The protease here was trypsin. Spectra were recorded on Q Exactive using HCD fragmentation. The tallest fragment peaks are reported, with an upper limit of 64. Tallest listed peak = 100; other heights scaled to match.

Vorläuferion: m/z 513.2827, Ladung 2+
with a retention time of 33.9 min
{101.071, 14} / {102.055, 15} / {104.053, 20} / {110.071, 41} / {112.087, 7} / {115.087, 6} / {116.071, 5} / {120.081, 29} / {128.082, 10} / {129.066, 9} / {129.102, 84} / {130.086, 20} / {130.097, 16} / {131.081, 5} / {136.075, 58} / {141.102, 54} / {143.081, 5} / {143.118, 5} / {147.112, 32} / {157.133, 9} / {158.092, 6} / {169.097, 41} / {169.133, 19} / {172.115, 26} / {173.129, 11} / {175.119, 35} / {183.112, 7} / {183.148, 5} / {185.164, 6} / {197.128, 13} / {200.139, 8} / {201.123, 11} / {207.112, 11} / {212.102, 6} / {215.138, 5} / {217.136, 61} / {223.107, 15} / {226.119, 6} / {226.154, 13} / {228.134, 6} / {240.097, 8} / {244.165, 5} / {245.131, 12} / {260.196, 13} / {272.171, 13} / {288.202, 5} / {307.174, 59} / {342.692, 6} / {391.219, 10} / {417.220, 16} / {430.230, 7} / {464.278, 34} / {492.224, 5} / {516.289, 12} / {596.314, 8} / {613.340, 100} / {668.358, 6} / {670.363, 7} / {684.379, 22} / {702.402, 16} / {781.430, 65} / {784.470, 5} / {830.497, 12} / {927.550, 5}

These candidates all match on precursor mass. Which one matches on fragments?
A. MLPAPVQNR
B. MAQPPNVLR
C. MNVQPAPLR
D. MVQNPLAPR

MLPAPVQNR (A). Match counts for b and y ions: 10 for A, 2 for B, 2 for C and 2 for D.

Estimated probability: 99%
Ion assignments: 613.340 (y5), 781.430 (y7), 217.136 (a2), 307.174 (y5^2), 175.119 (y1), 684.379 (y6), 104.053 (immonium M), 417.220 (y3), 101.071 (immonium Q), 516.289 (y4), 245.131 (b2), 391.219 (y7^2), 596.314 (y5-17), 112.087 (immonium R-17), 158.092 (y1-17), 342.692 (y6^2)